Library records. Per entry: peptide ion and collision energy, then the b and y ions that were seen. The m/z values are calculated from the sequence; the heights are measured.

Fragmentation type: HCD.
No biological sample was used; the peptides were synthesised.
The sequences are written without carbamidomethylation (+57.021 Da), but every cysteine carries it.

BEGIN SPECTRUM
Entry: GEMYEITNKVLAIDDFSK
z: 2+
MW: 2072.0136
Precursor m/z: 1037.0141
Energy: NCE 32
mass|I|annotation
1350.726|999|y12+
908.472|929|y8+
611.267|829|y5+
318.112|799|b3+
795.388|799|y7+
234.145|699|y2+
1007.541|659|y9+
381.213|569|y3+
496.240|539|y4+
610.218|509|b5+
724.351|500|y6+
1463.810|440|y13+
187.071|430|b2+
1165.556|430|b10+
1249.679|430|y11+
1135.636|340|y10+
147.113|290|y1+
1592.853|270|y14+
481.175|260|b4+
878.462|260|y15++
943.982|240|y16++
1278.640|210|b11+
723.302|200|b6+
732.409|200|y13++
1349.677|170|b12+
796.930|120|y14++
824.349|110|b7+
1462.761|90|b13+
1692.815|90|b15+
675.342|80|b12++
675.867|80|y12++
1066.487|80|b9+
1577.788|80|b14+
1755.916|60|y15+
938.392|50|b8+
1839.883|50|b16+
533.747|30|b9++
583.282|30|b10++
625.343|30|y11++
END SPECTRUM

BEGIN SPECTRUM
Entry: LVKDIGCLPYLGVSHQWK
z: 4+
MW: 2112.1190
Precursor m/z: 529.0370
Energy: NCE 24
mass|I|annotation
607.819|999|y10++
405.549|250|y10+++
786.418|190|b7+
634.329|130|y16+++
393.713|90|b7++
664.362|80|y11++
559.293|60|y9++
667.352|50|y17+++
899.502|50|b8+
213.160|40|b2+
450.255|40|b8++
477.761|40|y8++
841.432|40|y7+
443.243|30|y11+++
685.342|30|y5+
954.516|30|y8+
421.219|20|y7++
626.387|20|b6+
665.365|20|b12++
744.377|20|y12++
END SPECTRUM

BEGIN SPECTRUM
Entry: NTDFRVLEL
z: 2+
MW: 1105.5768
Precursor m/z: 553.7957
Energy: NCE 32
mass|I|annotation
891.493|999|y7+
776.466|689|y6+
132.102|420|y1+
216.098|290|b2+
846.447|280|b7+
975.489|250|b8+
733.363|220|b6+
634.294|150|b5+
629.398|140|y5+
992.541|140|y8+
261.145|60|y2+
331.125|30|b3+
367.185|30|b6++
317.651|20|b5++
374.229|20|y3+
488.248|10|b8++
END SPECTRUM

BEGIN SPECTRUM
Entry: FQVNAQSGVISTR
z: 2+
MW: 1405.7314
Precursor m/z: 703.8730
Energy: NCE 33
mass|I|annotation
276.134|999|b2+
1032.543|609|y10+
1131.612|599|y11+
719.405|390|y7+
847.463|330|y8+
918.500|290|y9+
363.199|200|y3+
632.373|190|y6+
476.283|150|y4+
375.203|110|b3+
175.119|60|y1+
560.283|60|b5+
575.351|30|y5+
489.246|20|b4+
END SPECTRUM

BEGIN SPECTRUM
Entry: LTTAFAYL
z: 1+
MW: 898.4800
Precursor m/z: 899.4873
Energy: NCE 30
mass|I|annotation
295.165|999|y2+
387.224|504|b4+
215.139|454|b2+
605.329|414|b6+
534.292|272|b5+
316.187|242|b3+
513.271|121|y4+
768.393|121|b7+
366.202|81|y3+
END SPECTRUM

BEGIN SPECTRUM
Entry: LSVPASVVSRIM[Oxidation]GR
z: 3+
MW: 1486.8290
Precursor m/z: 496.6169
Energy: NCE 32
mass|I|annotation
594.830|999|y11++
546.303|190|y10++
687.880|180|y13++
510.785|160|y9++
644.364|120|y12++
201.123|90|b2+
417.734|20|y7++
467.269|10|y8++
END SPECTRUM

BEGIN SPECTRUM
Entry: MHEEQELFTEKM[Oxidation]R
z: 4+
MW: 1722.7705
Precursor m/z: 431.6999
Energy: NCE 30
mass|I|annotation
414.208|999|y6++
269.107|629|b2+
340.673|519|y5++
470.750|440|y7++
680.340|430|y5+
398.149|380|b3+
527.192|290|b4+
579.292|260|y4+
655.250|210|b5+
535.271|200|y8++
450.249|190|y3+
175.119|130|y1+
784.293|130|b6+
827.408|110|y6+
322.154|70|y2+
328.129|70|b5++
264.100|30|b4++
290.150|20|y4++
357.183|20|y8+++
END SPECTRUM

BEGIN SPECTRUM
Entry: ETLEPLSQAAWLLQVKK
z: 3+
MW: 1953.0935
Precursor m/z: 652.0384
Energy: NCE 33
mass|I|annotation
741.446|999|y13++
914.582|300|y7+
985.619|280|y8+
1056.656|260|y9+
1271.747|240|y11+
615.419|230|y5+
728.503|230|y6+
636.377|220|y11++
275.208|180|y2+
502.335|160|y4+
231.098|140|b2+
374.276|120|y3+
692.919|100|y12++
147.113|80|y1+
1184.715|80|y10+
344.182|60|b3+
805.967|40|y14++
457.795|30|y7++
473.224|30|b4+
528.832|30|y9++
592.861|30|y10++
1384.831|30|y12+
862.509|20|y15++
1481.884|20|y13+
493.313|10|y8++
END SPECTRUM

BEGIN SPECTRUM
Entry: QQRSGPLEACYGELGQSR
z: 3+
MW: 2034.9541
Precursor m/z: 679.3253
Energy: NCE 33
mass|I|annotation
746.379|999|y7+
909.442|549|y8+
447.231|400|y4+
560.315|380|y5+
896.458|270|b8+
175.119|250|y1+
1069.473|240|y9+
689.358|200|y6+
967.496|200|b9+
767.416|160|b7+
1140.510|130|y10+
448.733|100|b8++
557.279|90|b5+
1127.526|90|b10+
484.251|80|b9++
262.151|40|y2+
327.670|30|b6++
390.210|30|y3+
1269.553|30|y11+
257.124|20|b2+
384.212|20|b7++
END SPECTRUM

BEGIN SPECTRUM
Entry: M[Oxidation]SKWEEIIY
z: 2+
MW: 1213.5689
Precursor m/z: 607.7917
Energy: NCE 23
mass|I|annotation
920.418|999|b7+
460.713|410|b7++
295.165|320|y2+
182.081|300|y1+
807.334|250|b6+
1033.502|250|b8+
517.255|200|b8++
404.171|70|b6++
678.292|20|b5+
363.170|10|b3+
END SPECTRUM

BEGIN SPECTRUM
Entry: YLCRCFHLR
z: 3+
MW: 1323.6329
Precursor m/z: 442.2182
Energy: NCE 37
mass|I|annotation
581.292|999|y8++
175.119|959|y1+
524.750|929|y7++
288.203|410|y2+
425.262|370|y3+
732.361|330|y5+
572.330|220|y4+
444.735|110|y6++
213.135|80|y3++
277.155|30|b2+
593.286|30|b4+
366.684|20|y5++
753.317|20|b5+
END SPECTRUM

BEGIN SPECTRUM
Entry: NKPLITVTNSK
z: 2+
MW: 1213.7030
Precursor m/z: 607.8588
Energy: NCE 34
mass|I|annotation
972.572|999|y9+
649.352|290|y6+
762.436|250|y7+
449.235|230|y4+
243.145|140|b2+
875.520|130|y8+
548.304|110|y5+
486.790|90|y9++
348.188|60|y3+
234.145|50|y2+
147.113|40|y1+
550.837|30|y10++
566.366|10|b5+
END SPECTRUM